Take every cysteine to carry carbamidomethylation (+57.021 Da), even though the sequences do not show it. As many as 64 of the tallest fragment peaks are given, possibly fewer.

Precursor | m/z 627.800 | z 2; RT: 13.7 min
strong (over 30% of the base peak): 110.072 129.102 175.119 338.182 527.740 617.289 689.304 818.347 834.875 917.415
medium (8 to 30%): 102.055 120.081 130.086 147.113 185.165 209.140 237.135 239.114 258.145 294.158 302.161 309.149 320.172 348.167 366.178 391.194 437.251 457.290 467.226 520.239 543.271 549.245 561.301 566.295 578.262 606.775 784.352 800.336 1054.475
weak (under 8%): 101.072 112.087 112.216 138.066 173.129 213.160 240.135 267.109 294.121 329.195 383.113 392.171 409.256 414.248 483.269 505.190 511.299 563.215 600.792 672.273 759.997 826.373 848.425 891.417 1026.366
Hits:
- VTHVEPAECGR - 99%
Chemical formula: C51H83N17O18S
Theoretical neutral mass: 1253.5823 Da
Explained intensity: 60%
Backbone bonds with an ion: 7 of 10
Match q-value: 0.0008
Neutral mass: 1253.585 Da
Explained peaks:
102.055	immonium E
110.072	immonium H
112.087	immonium R-NH3
173.129	a2
175.119	y1
209.140	int(HV-CO)
237.135	int(HV)
239.114	int(TH)
320.172	b3-H2O
338.182	b3
348.167	int(HVE-H2O)
366.178	int(HVE)
392.171	y3
409.256	a4
437.251	b4
467.226	int(THVE)
527.740	y9++
566.295	b5
578.262	y10++
672.273	y6-NH3
689.304	y6
800.336	y7-H2O
818.347	y7
917.415	y8
1054.475	y9

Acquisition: Digestion was done with trypsin. These spectra were measured on Q Exactive HF-X.